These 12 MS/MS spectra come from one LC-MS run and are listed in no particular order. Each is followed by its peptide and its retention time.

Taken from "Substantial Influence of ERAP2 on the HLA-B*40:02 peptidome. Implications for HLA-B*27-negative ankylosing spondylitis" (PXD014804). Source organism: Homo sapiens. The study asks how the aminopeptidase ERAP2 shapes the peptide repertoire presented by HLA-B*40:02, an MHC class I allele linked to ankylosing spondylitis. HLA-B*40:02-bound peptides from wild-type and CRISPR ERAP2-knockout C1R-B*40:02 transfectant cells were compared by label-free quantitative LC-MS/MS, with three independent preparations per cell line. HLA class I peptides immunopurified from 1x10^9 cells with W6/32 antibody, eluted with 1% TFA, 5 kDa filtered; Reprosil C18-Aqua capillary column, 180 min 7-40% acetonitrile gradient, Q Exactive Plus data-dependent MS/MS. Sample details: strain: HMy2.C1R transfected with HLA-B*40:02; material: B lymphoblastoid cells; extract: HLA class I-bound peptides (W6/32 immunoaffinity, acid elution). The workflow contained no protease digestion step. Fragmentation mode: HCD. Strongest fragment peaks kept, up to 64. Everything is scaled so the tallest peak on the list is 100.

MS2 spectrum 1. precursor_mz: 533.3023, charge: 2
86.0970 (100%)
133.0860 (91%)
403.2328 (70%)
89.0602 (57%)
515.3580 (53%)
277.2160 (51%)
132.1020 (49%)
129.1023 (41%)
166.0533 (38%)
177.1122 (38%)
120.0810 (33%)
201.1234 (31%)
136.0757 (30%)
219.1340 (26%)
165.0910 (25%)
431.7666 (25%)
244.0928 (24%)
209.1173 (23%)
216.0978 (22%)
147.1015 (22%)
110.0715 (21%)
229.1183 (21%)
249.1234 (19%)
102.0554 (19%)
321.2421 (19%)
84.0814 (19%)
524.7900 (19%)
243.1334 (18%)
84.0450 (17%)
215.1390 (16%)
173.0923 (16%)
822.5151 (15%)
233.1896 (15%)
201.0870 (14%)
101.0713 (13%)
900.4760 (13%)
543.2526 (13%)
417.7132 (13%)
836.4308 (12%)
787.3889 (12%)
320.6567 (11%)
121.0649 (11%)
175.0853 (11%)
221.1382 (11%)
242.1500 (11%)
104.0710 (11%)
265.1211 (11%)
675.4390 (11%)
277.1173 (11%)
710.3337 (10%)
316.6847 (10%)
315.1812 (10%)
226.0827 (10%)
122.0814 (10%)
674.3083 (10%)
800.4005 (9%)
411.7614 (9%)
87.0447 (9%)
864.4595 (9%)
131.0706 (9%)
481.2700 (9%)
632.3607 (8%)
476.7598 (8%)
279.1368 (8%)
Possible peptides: {"NEFTKKVSL": "95%"}
Annotated peaks: {"84.0450": "immonium E-H2O", "84.0814": "immonium K-NH3", "86.0970": "immonium L/I", "102.0554": "immonium E", "120.0810": "immonium F", "132.1020": "y1", "201.1234": "y2-H2O", "215.1390": "y4-NH3^2", "216.0978": "a2", "219.1340": "y2", "226.0827": "b2-H2O", "244.0928": "b2", "411.7614": "y7^2", "524.7900": "parent-NH3^2", "675.4390": "y6", "822.5151": "y7"}
RT (min): 48.3

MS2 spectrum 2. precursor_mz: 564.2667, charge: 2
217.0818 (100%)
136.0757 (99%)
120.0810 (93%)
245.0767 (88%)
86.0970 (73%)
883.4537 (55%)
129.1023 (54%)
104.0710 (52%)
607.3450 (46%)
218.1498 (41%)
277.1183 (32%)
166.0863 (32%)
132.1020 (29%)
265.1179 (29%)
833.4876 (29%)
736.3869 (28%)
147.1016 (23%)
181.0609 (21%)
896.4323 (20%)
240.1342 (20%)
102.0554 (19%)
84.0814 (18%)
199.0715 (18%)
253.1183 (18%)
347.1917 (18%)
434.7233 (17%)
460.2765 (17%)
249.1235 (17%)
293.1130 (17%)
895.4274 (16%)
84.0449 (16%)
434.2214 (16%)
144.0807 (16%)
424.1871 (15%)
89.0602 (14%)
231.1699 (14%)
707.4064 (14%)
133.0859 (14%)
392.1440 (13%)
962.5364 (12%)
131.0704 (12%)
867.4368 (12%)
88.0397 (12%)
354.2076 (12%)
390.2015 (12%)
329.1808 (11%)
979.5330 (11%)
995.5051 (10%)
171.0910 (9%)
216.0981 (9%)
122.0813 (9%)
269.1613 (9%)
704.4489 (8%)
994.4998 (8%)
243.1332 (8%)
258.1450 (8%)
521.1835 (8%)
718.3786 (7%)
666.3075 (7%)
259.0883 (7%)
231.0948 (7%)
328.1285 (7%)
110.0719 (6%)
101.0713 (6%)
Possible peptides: {"DEFEFLEKA": "99%"}
Annotated peaks: {"84.0449": "immonium E-H2O", "84.0814": "immonium K-NH3", "86.0970": "immonium L/I", "88.0397": "a1", "102.0554": "immonium E", "120.0810": "immonium F", "217.0818": "a2", "218.1498": "y2", "240.1342": "internal-EK-H2O", "243.1332": "internal-LE", "245.0767": "b2", "249.1235": "internal-EF-CO", "258.1450": "internal-EK", "277.1183": "internal-EF", "329.1808": "y3-H2O", "347.1917": "y3", "390.2015": "internal-EFL", "392.1440": "b3", "424.1871": "internal-FEF", "460.2765": "y4", "521.1835": "b4", "607.3450": "y5", "718.3786": "y6-H2O", "736.3869": "y6", "883.4537": "y7"}
Likely also present: YEEFRGIVL, charge 2, m/z 563.30; its peaks: y1 132.1020, y2 231.1699, b2 293.1130, y6 704.4489, y7 833.4876, b7 895.4274, y8 962.5364, b8 994.4998
RT (min): 85.5

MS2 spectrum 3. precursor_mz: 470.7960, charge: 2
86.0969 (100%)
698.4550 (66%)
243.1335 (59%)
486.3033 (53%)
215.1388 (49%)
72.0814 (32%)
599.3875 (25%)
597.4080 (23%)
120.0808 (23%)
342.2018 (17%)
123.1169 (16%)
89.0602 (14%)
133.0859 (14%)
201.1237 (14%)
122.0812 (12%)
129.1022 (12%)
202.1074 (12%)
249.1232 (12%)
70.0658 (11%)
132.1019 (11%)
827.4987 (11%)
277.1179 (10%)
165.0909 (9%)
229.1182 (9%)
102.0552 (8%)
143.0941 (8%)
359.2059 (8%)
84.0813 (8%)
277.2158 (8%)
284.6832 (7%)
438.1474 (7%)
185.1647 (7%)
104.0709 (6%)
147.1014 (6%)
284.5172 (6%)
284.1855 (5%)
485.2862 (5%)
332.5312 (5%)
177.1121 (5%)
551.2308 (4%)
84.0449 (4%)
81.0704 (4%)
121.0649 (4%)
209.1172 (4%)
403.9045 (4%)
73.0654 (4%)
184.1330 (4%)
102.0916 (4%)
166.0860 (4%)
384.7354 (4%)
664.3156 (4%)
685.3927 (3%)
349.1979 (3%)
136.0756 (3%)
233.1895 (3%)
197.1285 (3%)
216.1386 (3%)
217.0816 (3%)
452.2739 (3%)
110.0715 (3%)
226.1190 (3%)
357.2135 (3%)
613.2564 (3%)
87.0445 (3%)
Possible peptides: {"LEVIPRTL": "99%"}
Annotated peaks: {"70.0658": "immonium P", "72.0814": "immonium V", "84.0449": "immonium E-H2O", "86.0969": "immonium L/I", "102.0552": "immonium E", "132.1019": "y1", "201.1237": "internal-EV-CO", "215.1388": "a2", "229.1182": "internal-EV", "243.1335": "b2", "342.2018": "b3", "486.3033": "y4", "599.3875": "y5", "698.4550": "y6", "827.4987": "y7"}
RT (min): 70.6

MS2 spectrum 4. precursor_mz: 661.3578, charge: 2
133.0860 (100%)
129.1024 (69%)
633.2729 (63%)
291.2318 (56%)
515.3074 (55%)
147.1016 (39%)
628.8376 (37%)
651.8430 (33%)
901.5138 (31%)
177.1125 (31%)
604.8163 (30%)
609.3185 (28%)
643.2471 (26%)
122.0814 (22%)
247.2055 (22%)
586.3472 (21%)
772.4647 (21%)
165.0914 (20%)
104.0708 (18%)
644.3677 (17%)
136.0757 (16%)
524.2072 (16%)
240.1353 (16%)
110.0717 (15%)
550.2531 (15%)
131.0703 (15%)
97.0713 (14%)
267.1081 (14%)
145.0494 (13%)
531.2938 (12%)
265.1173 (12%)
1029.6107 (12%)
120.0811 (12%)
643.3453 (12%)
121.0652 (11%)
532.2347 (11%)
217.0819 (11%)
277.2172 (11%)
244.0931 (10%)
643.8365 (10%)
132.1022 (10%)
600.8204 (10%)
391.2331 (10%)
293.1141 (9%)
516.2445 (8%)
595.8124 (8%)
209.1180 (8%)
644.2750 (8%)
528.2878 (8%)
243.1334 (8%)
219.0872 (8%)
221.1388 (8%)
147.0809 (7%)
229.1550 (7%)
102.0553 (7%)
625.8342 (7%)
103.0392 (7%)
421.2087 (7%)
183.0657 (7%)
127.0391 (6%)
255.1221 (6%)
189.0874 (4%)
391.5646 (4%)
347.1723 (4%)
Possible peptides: {"YEKEKLNERL": "99%"}
Annotated peaks: {"102.0553": "immonium E", "132.1022": "y1", "136.0757": "immonium Y", "265.1173": "a2", "293.1141": "b2", "421.2087": "b3", "515.3074": "y8^2", "531.2938": "y4", "532.2347": "b4-H2O", "550.2531": "b4", "595.8124": "b9^2", "644.3677": "y5", "772.4647": "y6", "901.5138": "y7", "1029.6107": "y8"}
RT (min): 34.3

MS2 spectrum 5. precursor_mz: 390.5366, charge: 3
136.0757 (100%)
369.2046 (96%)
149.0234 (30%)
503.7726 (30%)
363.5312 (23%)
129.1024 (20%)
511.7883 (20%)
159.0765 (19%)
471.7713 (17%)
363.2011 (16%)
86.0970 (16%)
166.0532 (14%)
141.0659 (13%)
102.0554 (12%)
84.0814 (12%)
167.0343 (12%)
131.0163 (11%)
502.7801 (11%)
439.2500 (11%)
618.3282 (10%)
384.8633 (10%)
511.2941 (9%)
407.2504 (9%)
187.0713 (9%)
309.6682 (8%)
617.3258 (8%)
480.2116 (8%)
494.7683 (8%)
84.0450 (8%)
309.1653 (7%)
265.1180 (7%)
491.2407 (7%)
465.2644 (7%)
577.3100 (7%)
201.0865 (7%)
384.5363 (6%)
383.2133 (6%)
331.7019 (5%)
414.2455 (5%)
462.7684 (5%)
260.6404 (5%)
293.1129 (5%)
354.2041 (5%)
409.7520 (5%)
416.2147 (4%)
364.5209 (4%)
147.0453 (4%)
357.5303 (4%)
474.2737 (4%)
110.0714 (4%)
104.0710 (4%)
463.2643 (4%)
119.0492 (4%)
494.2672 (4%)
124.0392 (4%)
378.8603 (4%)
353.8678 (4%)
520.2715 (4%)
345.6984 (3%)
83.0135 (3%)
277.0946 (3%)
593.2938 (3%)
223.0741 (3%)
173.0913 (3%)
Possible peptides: {"YERKIKEGM[Oxidation]": "99%"}
Annotated peaks: {"84.0450": "immonium E-H2O", "84.0814": "immonium K-NH3", "86.0970": "immonium L/I", "102.0554": "immonium E", "136.0757": "immonium Y", "159.0765": "y2-CH4SO", "166.0532": "y1", "223.0741": "y2", "265.1180": "a2", "293.1129": "b2", "345.6984": "b5^2", "369.2046": "parent-CH4SO^3", "384.5363": "parent-H2O^3", "384.8633": "parent-NH3^3", "407.2504": "y7-CH4SO^2", "409.7520": "b6^2", "414.2455": "internal-ERK", "416.2147": "y4-CH4SO", "439.2500": "y7^2", "465.2644": "b7-H2O^2", "471.7713": "y8-CH4SO^2", "474.2737": "b7^2", "480.2116": "y4", "494.2672": "b8-NH3^2", "494.7683": "y8-H2O^2", "502.7801": "b8^2", "503.7726": "y8^2", "577.3100": "b4", "593.2938": "y5"}
RT (min): 16.1

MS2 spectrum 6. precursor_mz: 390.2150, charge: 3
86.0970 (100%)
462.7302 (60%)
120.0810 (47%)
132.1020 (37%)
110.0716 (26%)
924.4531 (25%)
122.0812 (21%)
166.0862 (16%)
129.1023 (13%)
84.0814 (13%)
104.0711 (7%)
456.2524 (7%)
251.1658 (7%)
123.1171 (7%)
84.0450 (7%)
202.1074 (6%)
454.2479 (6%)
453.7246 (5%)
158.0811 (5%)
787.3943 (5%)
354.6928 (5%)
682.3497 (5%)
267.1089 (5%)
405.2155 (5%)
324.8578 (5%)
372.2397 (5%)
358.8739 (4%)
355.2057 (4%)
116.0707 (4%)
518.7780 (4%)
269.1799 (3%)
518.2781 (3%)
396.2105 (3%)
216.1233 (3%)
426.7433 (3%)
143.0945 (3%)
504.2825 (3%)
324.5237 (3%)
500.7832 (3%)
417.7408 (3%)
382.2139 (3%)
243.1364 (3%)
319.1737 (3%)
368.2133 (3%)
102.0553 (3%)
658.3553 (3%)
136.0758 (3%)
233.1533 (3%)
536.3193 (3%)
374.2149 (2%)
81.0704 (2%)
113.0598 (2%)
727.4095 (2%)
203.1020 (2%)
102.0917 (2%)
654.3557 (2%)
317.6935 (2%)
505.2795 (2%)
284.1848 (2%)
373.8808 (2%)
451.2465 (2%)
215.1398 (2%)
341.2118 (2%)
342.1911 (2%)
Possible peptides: {"HERTLATDIL": "99%"}
Annotated peaks: {"84.0450": "immonium E-H2O", "86.0970": "immonium L/I", "102.0553": "immonium E", "110.0716": "immonium H", "132.1020": "y1", "203.1020": "b3-H2O^2", "215.1398": "internal-TL", "267.1089": "b2", "319.1737": "b5^2", "354.6928": "b6^2", "396.2105": "b7-H2O^2", "405.2155": "b7^2", "453.7246": "b8-H2O^2", "462.7302": "b8^2", "924.4531": "b8"}
RT (min): 57.9

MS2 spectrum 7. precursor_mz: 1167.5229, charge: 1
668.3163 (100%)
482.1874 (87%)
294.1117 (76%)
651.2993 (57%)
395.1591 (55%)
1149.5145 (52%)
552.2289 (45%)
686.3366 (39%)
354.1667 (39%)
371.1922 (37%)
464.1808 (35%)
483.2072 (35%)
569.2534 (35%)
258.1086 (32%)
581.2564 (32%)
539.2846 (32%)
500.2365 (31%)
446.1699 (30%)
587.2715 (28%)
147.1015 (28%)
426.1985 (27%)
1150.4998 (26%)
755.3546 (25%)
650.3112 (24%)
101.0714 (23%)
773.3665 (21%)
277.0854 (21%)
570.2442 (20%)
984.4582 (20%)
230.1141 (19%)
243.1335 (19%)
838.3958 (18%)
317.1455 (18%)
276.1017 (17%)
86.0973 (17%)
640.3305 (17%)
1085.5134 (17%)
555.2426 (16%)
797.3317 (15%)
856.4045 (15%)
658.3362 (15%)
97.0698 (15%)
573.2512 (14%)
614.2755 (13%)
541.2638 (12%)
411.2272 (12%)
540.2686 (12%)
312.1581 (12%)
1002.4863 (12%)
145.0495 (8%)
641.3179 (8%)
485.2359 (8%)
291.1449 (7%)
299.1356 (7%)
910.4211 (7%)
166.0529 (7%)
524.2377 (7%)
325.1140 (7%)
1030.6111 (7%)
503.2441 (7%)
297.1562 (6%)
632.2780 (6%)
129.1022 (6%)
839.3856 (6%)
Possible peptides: {"QEIESVSTQM[Oxidation]": "99%"}
Annotated peaks: {"86.0973": "immonium L/I", "101.0714": "a1", "166.0529": "y1", "230.1141": "a2", "243.1335": "internal-EI", "258.1086": "b2", "276.1017": "y2-H2O", "294.1117": "y2", "299.1356": "internal-STQ-H2O", "317.1455": "internal-STQ", "371.1922": "b3", "395.1591": "y3", "464.1808": "y4-H2O", "482.1874": "y4", "500.2365": "b4", "569.2534": "b5-H2O", "570.2442": "b5-NH3", "581.2564": "y5", "587.2715": "b5", "658.3362": "a6", "668.3163": "b6-H2O", "686.3366": "b6", "755.3546": "b7-H2O", "773.3665": "b7", "797.3317": "y7", "856.4045": "b8-H2O", "910.4211": "y8", "984.4582": "b9-H2O", "1002.4863": "b9", "1149.5145": "parent-H2O", "1150.4998": "parent-NH3"}
RT (min): 39.3

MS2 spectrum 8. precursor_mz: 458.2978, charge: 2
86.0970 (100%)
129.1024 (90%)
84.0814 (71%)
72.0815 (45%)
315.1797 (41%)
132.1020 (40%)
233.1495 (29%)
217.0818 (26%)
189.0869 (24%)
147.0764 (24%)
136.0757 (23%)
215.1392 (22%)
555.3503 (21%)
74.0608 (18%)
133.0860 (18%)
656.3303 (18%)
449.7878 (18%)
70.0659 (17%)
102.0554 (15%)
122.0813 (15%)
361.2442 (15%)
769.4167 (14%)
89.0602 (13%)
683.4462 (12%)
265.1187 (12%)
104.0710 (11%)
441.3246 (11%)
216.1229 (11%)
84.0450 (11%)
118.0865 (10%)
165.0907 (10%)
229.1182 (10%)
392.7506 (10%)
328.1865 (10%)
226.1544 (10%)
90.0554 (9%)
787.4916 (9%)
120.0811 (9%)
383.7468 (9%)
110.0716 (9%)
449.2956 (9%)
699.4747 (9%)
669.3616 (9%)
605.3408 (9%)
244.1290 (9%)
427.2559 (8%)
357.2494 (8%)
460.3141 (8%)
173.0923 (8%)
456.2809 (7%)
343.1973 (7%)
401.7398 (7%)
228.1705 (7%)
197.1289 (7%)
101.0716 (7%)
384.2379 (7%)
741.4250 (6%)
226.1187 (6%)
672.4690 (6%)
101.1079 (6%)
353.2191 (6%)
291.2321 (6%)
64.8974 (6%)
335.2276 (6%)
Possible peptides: {"KDVLVKTL": "99%"}
Annotated peaks: {"72.0815": "immonium V", "74.0608": "immonium T", "84.0814": "immonium K-NH3", "86.0970": "immonium L/I", "101.1079": "a1", "132.1020": "y1", "215.1392": "y2-H2O", "226.1187": "b2-H2O", "233.1495": "y2", "244.1290": "b2", "328.1865": "internal-DVL", "343.1973": "b3", "361.2442": "y3", "383.7468": "b7-H2O^2", "384.2379": "b7-NH3^2", "392.7506": "b7^2", "427.2559": "internal-DVLV", "449.2956": "parent-H2O^2", "449.7878": "parent-NH3^2", "456.2809": "b4", "460.3141": "y4", "555.3503": "b5", "672.4690": "y6", "683.4462": "b6", "787.4916": "y7"}
RT (min): 43.4

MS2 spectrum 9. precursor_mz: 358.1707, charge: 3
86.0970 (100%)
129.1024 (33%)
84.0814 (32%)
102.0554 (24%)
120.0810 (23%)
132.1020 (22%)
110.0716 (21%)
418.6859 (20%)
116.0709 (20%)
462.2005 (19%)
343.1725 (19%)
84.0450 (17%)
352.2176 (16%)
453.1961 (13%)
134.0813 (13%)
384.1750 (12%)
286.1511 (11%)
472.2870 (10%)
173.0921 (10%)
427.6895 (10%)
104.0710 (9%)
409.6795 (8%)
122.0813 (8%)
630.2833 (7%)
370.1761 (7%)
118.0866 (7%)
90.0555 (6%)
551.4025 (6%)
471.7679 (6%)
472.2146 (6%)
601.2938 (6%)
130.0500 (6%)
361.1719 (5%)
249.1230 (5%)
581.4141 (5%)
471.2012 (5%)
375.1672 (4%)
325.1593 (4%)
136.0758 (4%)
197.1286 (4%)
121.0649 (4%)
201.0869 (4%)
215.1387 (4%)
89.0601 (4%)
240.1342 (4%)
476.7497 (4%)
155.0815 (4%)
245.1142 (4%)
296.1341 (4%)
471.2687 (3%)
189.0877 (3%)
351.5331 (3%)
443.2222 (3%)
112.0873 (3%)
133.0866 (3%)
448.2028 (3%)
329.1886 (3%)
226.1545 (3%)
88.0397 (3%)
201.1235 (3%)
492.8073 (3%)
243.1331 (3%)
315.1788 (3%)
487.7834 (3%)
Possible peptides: {"REGEGTHSSL": "99%"}
Annotated peaks: {"84.0450": "immonium E-H2O", "86.0970": "immonium L/I", "102.0554": "immonium E", "110.0716": "immonium H", "112.0873": "immonium R-NH3", "132.1020": "y1", "201.1235": "y2-H2O", "286.1511": "b2", "296.1341": "internal-GTH", "315.1788": "a3", "325.1593": "b3-H2O", "343.1725": "b3", "375.1672": "b7-H2O^2", "384.1750": "b7^2", "418.6859": "b8-H2O^2", "427.6895": "b8^2", "443.2222": "y4", "462.2005": "b9-H2O^2", "472.2146": "b4", "601.2938": "y6", "630.2833": "b6"}
RT (min): 18.1

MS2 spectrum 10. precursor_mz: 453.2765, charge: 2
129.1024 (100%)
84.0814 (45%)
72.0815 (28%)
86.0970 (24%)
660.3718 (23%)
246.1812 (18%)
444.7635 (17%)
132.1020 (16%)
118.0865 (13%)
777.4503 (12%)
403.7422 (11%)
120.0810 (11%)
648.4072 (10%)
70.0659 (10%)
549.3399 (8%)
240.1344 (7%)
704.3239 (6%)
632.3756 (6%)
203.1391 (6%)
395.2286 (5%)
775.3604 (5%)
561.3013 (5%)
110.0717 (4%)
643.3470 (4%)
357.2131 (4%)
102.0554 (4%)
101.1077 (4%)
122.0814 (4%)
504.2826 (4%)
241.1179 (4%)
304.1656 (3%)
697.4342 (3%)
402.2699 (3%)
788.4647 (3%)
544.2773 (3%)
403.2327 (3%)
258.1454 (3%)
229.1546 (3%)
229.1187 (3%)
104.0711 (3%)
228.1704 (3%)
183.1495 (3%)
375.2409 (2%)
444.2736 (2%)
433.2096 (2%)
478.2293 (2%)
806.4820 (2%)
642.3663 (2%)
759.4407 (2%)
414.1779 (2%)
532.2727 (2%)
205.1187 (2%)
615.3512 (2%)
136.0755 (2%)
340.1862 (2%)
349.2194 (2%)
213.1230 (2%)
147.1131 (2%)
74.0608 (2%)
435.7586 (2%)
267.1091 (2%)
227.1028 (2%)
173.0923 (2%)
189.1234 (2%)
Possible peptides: {"KEVFGVKV": "99%"}
Annotated peaks: {"72.0815": "immonium V", "84.0814": "immonium K-NH3", "101.1077": "a1", "102.0554": "immonium E", "118.0865": "y1", "120.0810": "immonium F", "228.1704": "y2-H2O", "229.1546": "y2-NH3", "240.1344": "b2-H2O", "241.1179": "b2-NH3", "246.1812": "y2", "258.1454": "b2", "304.1656": "internal-VFG", "340.1862": "b3-NH3", "357.2131": "b3", "402.2699": "y4", "403.2327": "internal-VFGV", "433.2096": "internal-EVFG", "444.2736": "parent-H2O^2", "444.7635": "parent-NH3^2", "504.2826": "b4", "544.2773": "b5-NH3", "549.3399": "y5", "561.3013": "b5", "632.3756": "a6", "642.3663": "b6-H2O", "643.3470": "b6-NH3", "648.4072": "y6", "660.3718": "b6", "759.4407": "y7-H2O", "777.4503": "y7", "788.4647": "b7"}
RT (min): 56.6

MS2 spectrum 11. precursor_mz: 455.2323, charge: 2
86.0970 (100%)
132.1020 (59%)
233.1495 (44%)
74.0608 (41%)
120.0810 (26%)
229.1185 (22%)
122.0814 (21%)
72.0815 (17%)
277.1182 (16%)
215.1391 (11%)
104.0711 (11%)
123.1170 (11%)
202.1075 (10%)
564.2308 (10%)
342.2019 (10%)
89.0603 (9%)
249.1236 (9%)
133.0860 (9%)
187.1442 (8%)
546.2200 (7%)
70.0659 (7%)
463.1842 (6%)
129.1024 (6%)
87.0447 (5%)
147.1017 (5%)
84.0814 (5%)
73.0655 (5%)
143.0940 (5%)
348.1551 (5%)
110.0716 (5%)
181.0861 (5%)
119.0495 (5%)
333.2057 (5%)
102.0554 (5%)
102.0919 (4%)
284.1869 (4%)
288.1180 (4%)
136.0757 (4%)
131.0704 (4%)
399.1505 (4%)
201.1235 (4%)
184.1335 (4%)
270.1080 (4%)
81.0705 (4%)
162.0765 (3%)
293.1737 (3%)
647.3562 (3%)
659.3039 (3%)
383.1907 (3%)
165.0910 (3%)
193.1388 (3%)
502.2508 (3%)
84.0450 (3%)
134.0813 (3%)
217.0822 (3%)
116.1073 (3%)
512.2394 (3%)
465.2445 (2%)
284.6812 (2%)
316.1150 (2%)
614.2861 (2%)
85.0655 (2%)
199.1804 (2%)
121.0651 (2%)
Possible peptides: {"FEADTITL": "98%"}
Annotated peaks: {"74.0608": "immonium T", "84.0450": "immonium E-H2O", "86.0970": "immonium L/I", "102.0554": "immonium E", "120.0810": "immonium F", "132.1020": "y1", "215.1391": "y2-H2O", "217.0822": "internal-DT", "233.1495": "y2", "249.1236": "a2", "270.1080": "internal-ADT-H2O", "277.1182": "b2", "288.1180": "internal-ADT", "316.1150": "internal-EAD", "348.1551": "b3", "463.1842": "b4", "546.2200": "b5-H2O", "564.2308": "b5", "659.3039": "b6-H2O"}
RT (min): 81.7

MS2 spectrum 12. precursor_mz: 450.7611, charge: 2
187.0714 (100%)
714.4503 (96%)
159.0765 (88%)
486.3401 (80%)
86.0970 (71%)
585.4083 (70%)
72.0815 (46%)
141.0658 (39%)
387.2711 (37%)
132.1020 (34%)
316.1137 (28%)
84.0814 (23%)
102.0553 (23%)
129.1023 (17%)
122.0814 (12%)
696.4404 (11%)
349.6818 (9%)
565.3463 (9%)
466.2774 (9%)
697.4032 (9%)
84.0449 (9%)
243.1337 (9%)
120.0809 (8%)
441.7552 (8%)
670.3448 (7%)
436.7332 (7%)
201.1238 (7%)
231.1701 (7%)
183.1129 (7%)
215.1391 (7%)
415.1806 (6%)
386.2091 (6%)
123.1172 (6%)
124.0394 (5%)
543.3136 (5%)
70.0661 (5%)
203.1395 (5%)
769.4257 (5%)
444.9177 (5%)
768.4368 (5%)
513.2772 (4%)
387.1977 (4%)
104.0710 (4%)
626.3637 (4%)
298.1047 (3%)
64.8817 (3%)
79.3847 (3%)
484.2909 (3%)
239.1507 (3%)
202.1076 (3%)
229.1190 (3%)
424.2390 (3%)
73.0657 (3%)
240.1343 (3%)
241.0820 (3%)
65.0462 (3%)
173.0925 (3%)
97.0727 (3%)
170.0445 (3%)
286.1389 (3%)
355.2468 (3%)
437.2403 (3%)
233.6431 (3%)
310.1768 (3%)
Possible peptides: {"GEEVVRVL": "99%"}
Annotated peaks: {"72.0815": "immonium V", "84.0449": "immonium E-H2O", "86.0970": "immonium L/I", "102.0553": "immonium E", "132.1020": "y1", "159.0765": "a2", "187.0714": "b2", "201.1238": "internal-EV-CO", "229.1190": "internal-EV", "231.1701": "y2", "298.1047": "b3-H2O", "316.1137": "b3", "355.2468": "internal-VVR", "387.2711": "y3", "415.1806": "b4", "441.7552": "parent-H2O^2", "484.2909": "internal-EVVR", "486.3401": "y4", "585.4083": "y5", "670.3448": "b6", "696.4404": "y6-H2O", "714.4503": "y6", "769.4257": "b7"}
RT (min): 56.2